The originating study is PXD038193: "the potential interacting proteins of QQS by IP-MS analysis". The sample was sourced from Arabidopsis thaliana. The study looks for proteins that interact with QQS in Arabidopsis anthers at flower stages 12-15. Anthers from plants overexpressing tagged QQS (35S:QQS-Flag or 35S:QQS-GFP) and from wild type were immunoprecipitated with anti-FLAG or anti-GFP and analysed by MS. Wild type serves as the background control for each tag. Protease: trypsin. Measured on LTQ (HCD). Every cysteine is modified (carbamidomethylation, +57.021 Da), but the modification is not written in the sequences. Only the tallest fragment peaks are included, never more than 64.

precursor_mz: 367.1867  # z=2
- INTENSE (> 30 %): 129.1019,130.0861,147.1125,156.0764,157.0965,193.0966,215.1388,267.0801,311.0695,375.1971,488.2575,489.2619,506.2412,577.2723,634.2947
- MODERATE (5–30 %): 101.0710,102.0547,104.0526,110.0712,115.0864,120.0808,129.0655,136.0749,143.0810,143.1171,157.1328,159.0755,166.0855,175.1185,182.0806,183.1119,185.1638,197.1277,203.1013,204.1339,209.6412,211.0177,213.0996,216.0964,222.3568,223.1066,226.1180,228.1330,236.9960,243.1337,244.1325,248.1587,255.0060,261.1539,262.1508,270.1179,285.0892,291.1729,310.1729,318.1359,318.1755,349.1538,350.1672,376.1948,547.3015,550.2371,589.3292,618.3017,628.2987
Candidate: VGAMGGNK (almost certain, 99%)
Modified residues: none | Molecular formula: C29H52N10O10S | Precursor error: -0.0 ppm | Matched intensity: 38% | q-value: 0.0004
Peaks accounted for: immonium M (104.05), a2 (129.10), y1-17 (130.09), y1 (147.11), b2 (157.10), b3 (228.13), y2 (261.15), y3 (318.18), y4 (375.20), y5 (506.24), y6 (577.27), y7 (634.29)